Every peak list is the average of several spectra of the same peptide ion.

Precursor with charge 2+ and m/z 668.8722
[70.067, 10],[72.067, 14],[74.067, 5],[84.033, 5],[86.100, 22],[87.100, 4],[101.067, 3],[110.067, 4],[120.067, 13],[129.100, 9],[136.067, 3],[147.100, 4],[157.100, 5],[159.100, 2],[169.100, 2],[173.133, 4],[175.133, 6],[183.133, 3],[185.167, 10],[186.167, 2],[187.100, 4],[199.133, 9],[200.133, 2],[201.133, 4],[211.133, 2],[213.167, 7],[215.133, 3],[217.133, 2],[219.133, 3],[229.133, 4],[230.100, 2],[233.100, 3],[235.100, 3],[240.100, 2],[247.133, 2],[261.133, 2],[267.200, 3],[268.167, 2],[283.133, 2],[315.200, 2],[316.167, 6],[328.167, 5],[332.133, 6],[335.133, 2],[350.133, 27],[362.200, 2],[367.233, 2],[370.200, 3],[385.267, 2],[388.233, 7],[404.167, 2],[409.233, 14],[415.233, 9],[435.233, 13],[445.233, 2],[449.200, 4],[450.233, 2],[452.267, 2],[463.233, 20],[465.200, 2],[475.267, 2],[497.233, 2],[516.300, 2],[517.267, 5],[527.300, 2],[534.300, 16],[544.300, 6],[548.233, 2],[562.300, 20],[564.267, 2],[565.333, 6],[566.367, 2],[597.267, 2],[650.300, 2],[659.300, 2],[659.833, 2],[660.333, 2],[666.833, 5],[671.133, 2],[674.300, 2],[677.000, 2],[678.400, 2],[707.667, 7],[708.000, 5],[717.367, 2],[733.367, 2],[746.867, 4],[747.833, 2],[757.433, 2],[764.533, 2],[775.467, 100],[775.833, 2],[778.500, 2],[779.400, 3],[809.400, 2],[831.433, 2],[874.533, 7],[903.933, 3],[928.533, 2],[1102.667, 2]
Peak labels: 70.067 = imm(P), 86.100 = imm(L/I), 157.100 = internal GV, 235.100 = b2, 268.167 = internal PIG, 332.133 = b3-H2O, 350.133 = b3, 367.233 = internal VPIG, 388.233 = y7++, 409.233 = y3, 435.233 = a4, 463.233 = b4, 534.300 = a5, 544.300 = b5-H2O, 562.300 = b5, 565.333 = y5, 660.333 = prec-NH3++, 678.400 = y6, 775.467 = y7, 874.533 = y8, 928.533 = b9, 1102.667 = y10
Putative peptide: FSDLVPIGVPHR
Reliability: near certain
Other contenders: none
Modified residues: none | Chemical formula: C62H97N17O16 | Calculated monoisotopic mass: 1335.7299 Da | Intensity explained: 52% | From protein: Cytochrome P450 2B1 (Cyp2b1, P00176) | Position in protein: 359-370 | Residues whose order the peaks leave open: F1-S2, G8-V9, P10-R12

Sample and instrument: The sample was obtained from Rattus norvegicus. The fragments were produced by CID.